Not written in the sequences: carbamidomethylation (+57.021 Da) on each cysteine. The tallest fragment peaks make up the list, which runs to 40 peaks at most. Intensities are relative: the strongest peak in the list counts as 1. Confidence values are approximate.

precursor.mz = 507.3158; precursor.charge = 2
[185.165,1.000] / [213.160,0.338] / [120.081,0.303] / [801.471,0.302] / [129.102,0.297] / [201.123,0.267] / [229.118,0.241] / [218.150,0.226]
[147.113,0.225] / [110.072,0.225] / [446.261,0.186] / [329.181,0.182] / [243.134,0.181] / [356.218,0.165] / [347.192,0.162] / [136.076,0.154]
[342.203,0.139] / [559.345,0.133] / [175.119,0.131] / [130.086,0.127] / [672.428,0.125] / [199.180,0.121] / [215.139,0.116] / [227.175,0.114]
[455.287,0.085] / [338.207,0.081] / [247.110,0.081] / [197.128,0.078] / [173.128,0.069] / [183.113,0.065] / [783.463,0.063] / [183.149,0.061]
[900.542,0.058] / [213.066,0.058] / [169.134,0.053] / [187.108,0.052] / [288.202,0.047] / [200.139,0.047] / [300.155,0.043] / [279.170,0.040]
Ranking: {"LVELLVEAK": "99%"}
Modified residues: none | Elemental formula: C47H84N10O14 | Share of listed intensity explained: 78% | Cleavages seen: 8 of 8 | Precursor neutral mass: 1012.617 Da | Specificity: one end was not made by the enzyme | Order not fixed by the main ion series: none
Assigned peaks: 185.165 = a2, 213.160 = b2, 801.471 = y7, 129.102 = y1-H2O, 201.123 = y2-NH3, 229.118 = int VE, 218.150 = y2, 147.113 = y1, 446.261 = y4, 329.181 = y3-H2O, 243.134 = int EL, 356.218 = int ELL, 347.192 = y3, 342.203 = b3, 559.345 = y5, 130.086 = y1-NH3, 672.428 = y6, 199.180 = int LL-CO, 215.139 = int EL-CO, 227.175 = int LL, 455.287 = b4, 338.207 = int ELL-H2O, 783.463 = y7-H2O, 900.542 = y8, 200.139 = y2-H2O, 300.155 = int VEA

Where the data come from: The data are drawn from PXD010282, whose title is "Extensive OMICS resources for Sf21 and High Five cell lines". The study covers Spodoptera frugiperda and Trichoplusia ni. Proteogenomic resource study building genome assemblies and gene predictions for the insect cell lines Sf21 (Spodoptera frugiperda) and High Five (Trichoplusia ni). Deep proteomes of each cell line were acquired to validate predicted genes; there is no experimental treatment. Sample conditions: strain: Sf21; material: cells; extract: tryptic peptides, high pH reversed-phase prefractionated; method: MaxQuant Andromeda peak list, HCD FTMS. Proteins were proteolysed with trypsin. Fragment m/z values are singly charged equivalents where a charge could be assigned, and as recorded otherwise.